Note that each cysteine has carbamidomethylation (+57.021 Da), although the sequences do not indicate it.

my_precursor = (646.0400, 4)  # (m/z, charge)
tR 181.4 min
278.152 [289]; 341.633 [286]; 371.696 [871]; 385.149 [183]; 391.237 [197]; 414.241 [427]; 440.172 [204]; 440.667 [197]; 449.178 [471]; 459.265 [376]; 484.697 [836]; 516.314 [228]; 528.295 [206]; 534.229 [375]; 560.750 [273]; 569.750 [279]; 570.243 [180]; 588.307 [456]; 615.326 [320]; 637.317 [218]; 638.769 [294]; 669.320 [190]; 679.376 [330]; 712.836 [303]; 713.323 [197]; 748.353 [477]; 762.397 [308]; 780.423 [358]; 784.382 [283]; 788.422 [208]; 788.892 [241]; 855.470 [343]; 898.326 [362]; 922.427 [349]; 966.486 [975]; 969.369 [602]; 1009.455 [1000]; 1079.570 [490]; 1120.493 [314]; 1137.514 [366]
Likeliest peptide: Q[Deamidated]TMSHDSQAVASSLQSCFSHLMK
Confidence: medium, 80%
Runners-up: QTMSHDSQ[Deamidated]AVASSLQSCFSHLMK (very low, 20%)
From protein: Mannose-6-phosphate isomerase (MPI, P34949) | Residues: 181-203 | Organism: Homo sapiens
Peak annotations under the best match:
278.152	y2
391.237	y3
528.295	y4
560.750	y9-NH3^2
570.243	b11-H2O^2
615.326	y5
669.320	y11^2
712.836	y12^2
748.353	y13^2
762.397	y6
898.326	b8-H2O
922.427	y7
969.369	b9-H2O
1009.455	y8
1120.493	y9-NH3
1137.514	y9

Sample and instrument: The origin of the sample is Homo sapiens. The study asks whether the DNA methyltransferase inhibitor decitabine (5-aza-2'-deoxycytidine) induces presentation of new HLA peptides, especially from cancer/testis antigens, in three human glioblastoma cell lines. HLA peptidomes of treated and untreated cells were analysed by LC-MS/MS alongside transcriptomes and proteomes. The sample: material: glioblastoma cell line cells. MS/MS fragmentation: HCD.